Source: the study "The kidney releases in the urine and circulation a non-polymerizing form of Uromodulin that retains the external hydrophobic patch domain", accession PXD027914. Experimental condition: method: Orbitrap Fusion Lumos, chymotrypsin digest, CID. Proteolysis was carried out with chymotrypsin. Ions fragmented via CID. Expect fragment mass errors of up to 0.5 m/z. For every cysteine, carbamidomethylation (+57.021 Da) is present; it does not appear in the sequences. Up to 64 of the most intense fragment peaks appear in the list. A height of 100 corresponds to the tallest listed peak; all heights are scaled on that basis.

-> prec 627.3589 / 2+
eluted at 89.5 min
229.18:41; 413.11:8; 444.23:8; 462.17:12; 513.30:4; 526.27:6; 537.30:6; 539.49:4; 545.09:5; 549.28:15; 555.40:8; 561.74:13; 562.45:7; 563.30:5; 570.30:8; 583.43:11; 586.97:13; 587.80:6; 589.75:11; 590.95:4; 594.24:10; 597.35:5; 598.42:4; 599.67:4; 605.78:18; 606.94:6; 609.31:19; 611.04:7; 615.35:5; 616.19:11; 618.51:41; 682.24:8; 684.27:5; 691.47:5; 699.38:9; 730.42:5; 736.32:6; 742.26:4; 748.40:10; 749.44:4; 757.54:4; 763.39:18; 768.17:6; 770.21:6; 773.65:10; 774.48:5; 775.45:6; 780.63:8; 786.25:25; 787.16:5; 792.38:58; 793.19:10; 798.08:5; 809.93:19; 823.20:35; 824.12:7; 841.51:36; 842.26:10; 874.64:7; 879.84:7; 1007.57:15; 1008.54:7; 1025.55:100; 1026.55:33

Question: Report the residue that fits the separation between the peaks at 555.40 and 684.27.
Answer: They sit 128.87 apart, and that matches glutamate (E) (residue mass 129.04).

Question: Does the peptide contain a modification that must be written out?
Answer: None to report.

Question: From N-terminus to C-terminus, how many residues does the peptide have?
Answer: 12 amino acid residues.

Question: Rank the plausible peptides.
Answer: VLTVAAENQVPL [99%]

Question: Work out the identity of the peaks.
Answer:
y2	229.18
b4	413.11
b6-H2O	537.30
b6	555.40
y5	570.30
precursor-H2O²⁺	618.51
b7	684.27
y6	699.38
y8	841.51
b10-H2O	1007.57
b10	1025.55
b10 isotope	1026.55

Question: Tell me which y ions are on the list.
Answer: y2, y5, y6 and y8.

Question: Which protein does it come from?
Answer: Cadherin-2 (CDH2, P19022), residues 459 to 470.

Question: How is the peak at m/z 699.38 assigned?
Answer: The ion at m/z 699.38 is y6, corresponding to the last 6 residues (ENQVPL), charge 1+.

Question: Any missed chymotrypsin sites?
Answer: 1, on the C-terminal side of L2.